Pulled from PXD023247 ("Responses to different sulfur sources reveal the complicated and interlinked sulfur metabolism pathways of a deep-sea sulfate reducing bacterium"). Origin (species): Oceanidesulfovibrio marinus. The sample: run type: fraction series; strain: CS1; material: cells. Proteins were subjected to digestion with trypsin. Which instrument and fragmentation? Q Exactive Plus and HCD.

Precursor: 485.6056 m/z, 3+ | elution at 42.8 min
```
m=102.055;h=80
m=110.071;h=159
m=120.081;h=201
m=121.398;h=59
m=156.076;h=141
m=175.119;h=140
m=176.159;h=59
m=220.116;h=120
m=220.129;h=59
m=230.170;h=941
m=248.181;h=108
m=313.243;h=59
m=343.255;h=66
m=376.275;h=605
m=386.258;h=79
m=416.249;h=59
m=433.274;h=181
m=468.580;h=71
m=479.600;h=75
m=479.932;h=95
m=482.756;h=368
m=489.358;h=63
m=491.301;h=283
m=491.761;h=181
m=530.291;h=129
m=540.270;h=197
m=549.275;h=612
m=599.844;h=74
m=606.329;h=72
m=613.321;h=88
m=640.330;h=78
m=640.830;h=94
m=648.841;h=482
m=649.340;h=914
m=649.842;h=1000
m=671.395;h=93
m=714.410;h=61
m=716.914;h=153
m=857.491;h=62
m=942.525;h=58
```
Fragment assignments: y1+ = 376.275 | y2+ = 491.301 | b1+ = 416.249 | b2+ = 530.291 | b4+ = 714.410 | precursor-H2O+++ = 479.600 | precursor-NH3+++ = 479.932 | tag ion = 230.170
ID: (tmt)-WNLALDDK(tmt) with a sodium ion in place of a proton (+21.982 Da); the site is not settled
Estimated confidence: 90%
Protein match: Formate dehydrogenase-N subunit alpha (fdnG, A0ABX6NIA5) | Organism: Oceanidesulfovibrio marinus | Precursor neutral mass: 1453.795 Da